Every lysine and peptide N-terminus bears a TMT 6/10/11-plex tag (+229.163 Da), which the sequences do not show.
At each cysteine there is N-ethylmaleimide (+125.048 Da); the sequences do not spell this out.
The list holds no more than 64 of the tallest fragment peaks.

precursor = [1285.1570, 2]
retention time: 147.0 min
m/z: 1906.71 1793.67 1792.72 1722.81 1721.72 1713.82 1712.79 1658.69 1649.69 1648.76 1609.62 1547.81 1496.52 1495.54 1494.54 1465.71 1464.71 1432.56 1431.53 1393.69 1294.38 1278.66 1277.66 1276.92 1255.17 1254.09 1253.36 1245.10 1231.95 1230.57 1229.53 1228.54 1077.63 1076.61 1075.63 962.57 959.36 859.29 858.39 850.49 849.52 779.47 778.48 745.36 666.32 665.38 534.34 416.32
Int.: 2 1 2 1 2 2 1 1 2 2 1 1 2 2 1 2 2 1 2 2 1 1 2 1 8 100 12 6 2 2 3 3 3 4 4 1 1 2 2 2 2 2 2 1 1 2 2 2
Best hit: ADCTITM(+15.99)ADSDLLALMTGK
Estimated confidence: fairly high
Mods: oxidation on M7 | Chemical formula: C103[13C]8H187N23[15N]2O37S3 | Matched intensity: 11% | Bonds covered: 9 of 18 | Precursor neutral mass: 2568.299 Da
Interpreted peaks:
534.34 → y3+
665.38 → y4+
778.48 → y5+
849.52 → y6+
962.57 → y7+
1075.63 → y8+
1277.66 → y10+
745.36 → b4+
858.39 → b5+
666.32 → y4+ isotope
859.29 → b5+ isotope
1278.66 → y10+ isotope

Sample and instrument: This sample is of Mus musculus origin. Proteolysis: trypsin. Which instrument and fragmentation? LTQ Orbitrap Velos and CID. Fragment tolerance: 0.5 m/z.